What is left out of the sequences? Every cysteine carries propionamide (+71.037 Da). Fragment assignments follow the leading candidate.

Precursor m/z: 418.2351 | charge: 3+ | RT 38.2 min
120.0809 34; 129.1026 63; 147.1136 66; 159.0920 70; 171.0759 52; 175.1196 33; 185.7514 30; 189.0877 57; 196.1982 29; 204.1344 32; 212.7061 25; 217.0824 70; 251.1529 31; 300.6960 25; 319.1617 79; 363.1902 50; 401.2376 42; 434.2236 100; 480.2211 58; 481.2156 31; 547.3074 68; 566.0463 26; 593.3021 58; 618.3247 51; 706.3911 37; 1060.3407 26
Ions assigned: 147.11: y1 +K, 363.19: y3 +SE, 434.22: y4 +A, 547.31: y5 +I, 251.15: b2 +IH, 480.22: b4 +ND, 593.30: b5 +L, 706.39: b6 +L, 129.10: y1-H2O, 401.24: b7-H2O++, 189.09: internal SE-CO, 217.08: internal SE
Plausible peptides:
  IHNDLLIASEK, probability 0.99
Modifications: none
Formula: C55H93N15O18
Calculated monoisotopic mass: 1251.6823 Da
Matched intensity: 56%
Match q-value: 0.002
Measured neutral mass: 1251.683 Da
Residues whose order the peaks leave open: I1-H2, N3-D4, S9-E10

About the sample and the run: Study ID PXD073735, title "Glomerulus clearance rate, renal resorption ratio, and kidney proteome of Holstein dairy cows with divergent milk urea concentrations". The biological material was derived from Bos taurus. Sample conditions: strain: German Holstein; material: kidney cortex and medulla; medium: total mixed ration, 15% crude protein. Protein digestion was performed with trypsin. The experiment used Q Exactive HF as its mass spectrometer.